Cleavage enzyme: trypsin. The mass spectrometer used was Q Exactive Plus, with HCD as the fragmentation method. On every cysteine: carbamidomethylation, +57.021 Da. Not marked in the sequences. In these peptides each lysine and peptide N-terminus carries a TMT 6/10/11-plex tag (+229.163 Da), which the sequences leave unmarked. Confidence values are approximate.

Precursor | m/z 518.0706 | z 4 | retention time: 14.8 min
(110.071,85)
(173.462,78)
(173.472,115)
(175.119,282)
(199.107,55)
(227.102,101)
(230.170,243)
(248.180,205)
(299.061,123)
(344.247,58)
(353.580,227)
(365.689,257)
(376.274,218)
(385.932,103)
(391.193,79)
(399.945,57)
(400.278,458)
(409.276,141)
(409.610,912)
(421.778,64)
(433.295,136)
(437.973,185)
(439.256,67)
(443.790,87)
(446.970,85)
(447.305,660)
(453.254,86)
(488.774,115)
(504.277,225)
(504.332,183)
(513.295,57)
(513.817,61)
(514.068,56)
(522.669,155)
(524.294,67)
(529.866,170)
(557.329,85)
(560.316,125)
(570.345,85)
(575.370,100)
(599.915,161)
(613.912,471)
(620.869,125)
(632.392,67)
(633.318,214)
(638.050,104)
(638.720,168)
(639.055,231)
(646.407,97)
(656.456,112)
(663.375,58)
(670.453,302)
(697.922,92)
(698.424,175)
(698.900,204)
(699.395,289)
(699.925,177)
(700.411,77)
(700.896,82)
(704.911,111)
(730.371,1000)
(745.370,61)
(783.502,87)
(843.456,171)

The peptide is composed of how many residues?
12 residues.

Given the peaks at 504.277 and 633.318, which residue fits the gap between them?
Taking the difference yields 129.041, in agreement with glutamate (E), residue mass 129.043.

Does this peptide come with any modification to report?
No.

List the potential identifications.
1) KKNPALPEITDR, secure

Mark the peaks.
y(1) (175.119), y(3) (391.193), y(4) (504.277), y(5) (633.318), y(6) (730.371), y(6)^2 (365.689), y(7) (843.456), b(3)^2 (529.866), b(3)^3 (353.580), b(4)^3 (385.932), b(5)^2 (613.912), b(5)^3 (409.610), b(6)^2 (670.453), b(6)^3 (447.305), b(8)^2 (783.502), b(8)^3 (522.669), b(11)^3 (632.392), parent-NH3^4 (513.817), int PE-CO (199.107), int PE (227.102), cleaved tag (230.170), parent-NH3^4 iso1 (514.068)

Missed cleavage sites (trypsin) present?
It contains 2, located after K1 and K2.